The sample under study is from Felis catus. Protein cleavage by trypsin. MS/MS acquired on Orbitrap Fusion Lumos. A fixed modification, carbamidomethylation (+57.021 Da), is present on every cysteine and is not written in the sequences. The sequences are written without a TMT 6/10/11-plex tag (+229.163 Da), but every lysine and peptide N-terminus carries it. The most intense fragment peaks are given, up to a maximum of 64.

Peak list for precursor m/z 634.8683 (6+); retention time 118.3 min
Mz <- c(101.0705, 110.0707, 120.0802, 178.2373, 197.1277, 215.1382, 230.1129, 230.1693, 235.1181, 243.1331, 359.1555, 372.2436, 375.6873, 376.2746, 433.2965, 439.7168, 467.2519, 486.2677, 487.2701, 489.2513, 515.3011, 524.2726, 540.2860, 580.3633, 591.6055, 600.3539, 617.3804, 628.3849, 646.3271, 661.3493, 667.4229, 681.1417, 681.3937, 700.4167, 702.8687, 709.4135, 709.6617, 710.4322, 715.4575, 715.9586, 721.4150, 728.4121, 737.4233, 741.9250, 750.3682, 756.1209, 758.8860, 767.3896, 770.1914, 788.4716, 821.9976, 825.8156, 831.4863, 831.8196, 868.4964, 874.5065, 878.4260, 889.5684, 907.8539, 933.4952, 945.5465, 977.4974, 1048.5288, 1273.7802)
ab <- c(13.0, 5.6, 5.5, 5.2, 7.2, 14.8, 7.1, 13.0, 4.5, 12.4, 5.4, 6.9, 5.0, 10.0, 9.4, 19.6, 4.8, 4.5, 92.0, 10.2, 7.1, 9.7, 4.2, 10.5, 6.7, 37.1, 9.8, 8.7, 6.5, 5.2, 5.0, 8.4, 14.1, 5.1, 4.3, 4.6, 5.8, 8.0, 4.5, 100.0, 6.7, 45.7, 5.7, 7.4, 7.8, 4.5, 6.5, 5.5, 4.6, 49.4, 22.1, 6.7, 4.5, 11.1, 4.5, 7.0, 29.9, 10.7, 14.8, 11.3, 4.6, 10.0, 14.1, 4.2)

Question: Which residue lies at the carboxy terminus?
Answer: K (lysine).

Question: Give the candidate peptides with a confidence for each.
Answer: AADLQLEITQEPHEKPDPSKPLVFGK
Confidence: 99%

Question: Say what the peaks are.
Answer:
* 101.0705 = immonium Q
* 110.0707 = immonium H
* 120.0802 = immonium F
* 197.1277 = internal IT-H2O
* 215.1382 = internal IT
* 230.1129 = internal TQ
* 230.1693 = tag ion
* 235.1181 = internal PH
* 243.1331 = internal LE
* 359.1555 = internal TQE
* 372.2436 = b2
* 376.2746 = y1
* 433.2965 = y2
* 487.2701 = b3
* 580.3633 = y3
* 600.3539 = b4
* 700.4167 = a5
* 710.4322 = y13^3
* 715.9586 = y9^2
* 721.4150 = internal PHEK
* 728.4121 = b5
* 756.1209 = y14^3
* 788.4716 = y15^3
* 821.9976 = y11^2
* 831.4863 = y16^3
* 831.8196 = y16^3+i
* 889.5684 = y6
* 907.8539 = y18^3
* 933.4952 = internal PHEKPD
* 945.5465 = y19^3

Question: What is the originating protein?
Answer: Branched-chain-amino-acid aminotransferase (BCAT2, A0ABI8AA92), residues 53 to 78.

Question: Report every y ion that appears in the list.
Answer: y1, y2, y3, y6, y9, y11, y13, y14, y15, y16, y18 and y19.

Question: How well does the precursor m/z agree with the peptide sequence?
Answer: Error +0.4 ppm vs. calculated m/z 634.8680.